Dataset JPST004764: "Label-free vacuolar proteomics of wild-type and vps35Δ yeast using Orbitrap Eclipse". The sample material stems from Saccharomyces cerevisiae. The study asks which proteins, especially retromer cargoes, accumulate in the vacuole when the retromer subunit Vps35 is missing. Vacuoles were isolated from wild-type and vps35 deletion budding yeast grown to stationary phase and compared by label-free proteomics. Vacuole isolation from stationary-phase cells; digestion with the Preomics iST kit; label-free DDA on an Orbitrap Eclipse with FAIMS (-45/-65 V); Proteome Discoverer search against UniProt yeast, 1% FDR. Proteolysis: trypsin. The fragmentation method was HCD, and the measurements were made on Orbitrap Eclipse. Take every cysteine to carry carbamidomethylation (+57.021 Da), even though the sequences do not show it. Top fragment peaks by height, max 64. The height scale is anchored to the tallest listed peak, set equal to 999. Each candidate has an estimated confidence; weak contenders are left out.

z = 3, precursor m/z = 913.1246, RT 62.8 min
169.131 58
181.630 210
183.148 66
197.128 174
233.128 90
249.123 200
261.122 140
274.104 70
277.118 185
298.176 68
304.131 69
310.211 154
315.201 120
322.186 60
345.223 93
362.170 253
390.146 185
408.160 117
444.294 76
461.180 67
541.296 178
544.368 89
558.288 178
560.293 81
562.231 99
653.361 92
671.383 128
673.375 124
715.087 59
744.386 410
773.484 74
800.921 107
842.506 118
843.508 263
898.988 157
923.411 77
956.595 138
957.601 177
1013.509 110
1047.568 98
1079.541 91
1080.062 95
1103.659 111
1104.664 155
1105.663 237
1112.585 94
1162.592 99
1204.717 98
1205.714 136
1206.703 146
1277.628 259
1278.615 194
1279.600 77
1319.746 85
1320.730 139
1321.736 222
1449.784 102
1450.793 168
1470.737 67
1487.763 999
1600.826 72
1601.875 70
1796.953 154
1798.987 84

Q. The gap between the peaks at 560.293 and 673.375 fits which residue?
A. A gap of 113.082 fits leucine or isoleucine (L/I), residue mass 113.084.

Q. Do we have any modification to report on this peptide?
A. Yes, it carries deamidation on N14.

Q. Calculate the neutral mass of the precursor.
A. 2736.352 Da. Working: subtract the proton mass 1.00728 from the m/z, then multiply by 3.

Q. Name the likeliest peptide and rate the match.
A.
* EFMATPYTPVIPIN(deam)DNFIITHFR (near certain, 98%)

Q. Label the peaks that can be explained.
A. 1487.763 y12, 744.386 y12(2+), 1277.628 y10, 362.170 TPY internal, 249.123 a2, 277.118 b2, 390.146 b3-H2O, 558.288 PYTPV internal, 898.988 y15(2+), 1796.953 y15, 310.211 PVI internal, 673.375 y5, 408.160 b3, 800.921 y13(2+), 1162.592 y9, 562.231 b5-H2O, 1047.568 y8, 560.293 y4, 923.411 b8-H2O, 1600.826 y13, 304.131 MAT internal, 298.176 TPV internal, 1470.737 y12-NH3, 461.180 b4-H2O, 322.186 y2

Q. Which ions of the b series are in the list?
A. b2 and b3.

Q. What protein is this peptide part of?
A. ER membrane protein complex subunit 1 (EMC1, P25574), residues 655 to 677.

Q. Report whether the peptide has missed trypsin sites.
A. None were missed.